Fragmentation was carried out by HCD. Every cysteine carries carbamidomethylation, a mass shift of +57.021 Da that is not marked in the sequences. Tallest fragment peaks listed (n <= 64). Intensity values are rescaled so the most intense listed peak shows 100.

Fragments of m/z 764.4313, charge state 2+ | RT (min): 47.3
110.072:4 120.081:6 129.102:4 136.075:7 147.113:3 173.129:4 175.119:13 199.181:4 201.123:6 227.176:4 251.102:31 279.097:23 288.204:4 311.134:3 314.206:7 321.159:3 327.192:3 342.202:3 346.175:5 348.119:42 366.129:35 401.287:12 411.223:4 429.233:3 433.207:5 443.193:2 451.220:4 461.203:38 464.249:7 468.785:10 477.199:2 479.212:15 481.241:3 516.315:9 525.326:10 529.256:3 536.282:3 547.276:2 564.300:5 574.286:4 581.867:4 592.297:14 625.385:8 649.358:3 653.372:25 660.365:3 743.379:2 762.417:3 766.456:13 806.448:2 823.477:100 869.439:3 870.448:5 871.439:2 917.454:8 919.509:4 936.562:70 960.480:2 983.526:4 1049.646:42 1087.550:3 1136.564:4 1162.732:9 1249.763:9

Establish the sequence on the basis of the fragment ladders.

The 2+ precursor ion, m/z 764.4313, has neutral mass 1526.848 Da.

y fragments, read from the C-terminus, starting with one water and one proton (19.018):
y1 175.119: +156.101 = R
y2 288.204: +113.085 = L/I
y3 401.287: +113.083 = L/I
y4 516.315: +115.028 = D
y5 653.372: +137.057 = H
y6 766.456: +113.084 = L/I
y7 823.477: +57.021 = G
y8 936.562: +113.085 = L/I
y9 1049.646: +113.084 = L/I
y10 1162.732: +113.086 = L/I
y11 1249.763: +87.031 = S
Difference between MH+ and the last y ion: 278.09 = possibly D + Y, or F + M, or M + M(+15.99)

Series: b; read from: N-terminus; start: a proton (1.007):
b2 279.097: +278.090 = possibly D + Y, or F + M, or M + M(+15.99)
b3 366.129: +87.032 = S
b4 479.212: +113.083 = L/I
b5 592.297: +113.085 = L/I

From these steps alone: {278.090}SLLLGLHDLLR. Mass does not tell L from I, so L stands for either.

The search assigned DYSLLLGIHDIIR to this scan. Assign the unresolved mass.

278.090 = DY (calculated 278.090)
The peptide's calculated mass is 1526.846 Da.

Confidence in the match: almost certain, 99%
Identified fragments: y1 at 175.119, y2 at 288.204, y3 at 401.287, y4 at 516.315, y5 at 653.372, y6 at 766.456, y7 at 823.477, y8 at 936.562, y8(2+) at 468.785, y9 at 1049.646, y9(2+) at 525.326, y10 at 1162.732, y10(2+) at 581.867, y11 at 1249.763, y11(2+) at 625.385, b2 at 279.097, b3 at 366.129, b4 at 479.212, b5 at 592.297, y7-NH3 at 806.448, b3-H2O at 348.119, b4-H2O at 461.203, b5-H2O at 574.286, a2 at 251.102, a4 at 451.220, a5 at 564.300, SL-CO internal at 173.129, LL-CO internal at 199.181, SL internal at 201.123, LL internal at 227.176, SLL internal at 314.206, DII internal at 342.202, immonium H at 110.072, immonium Y at 136.075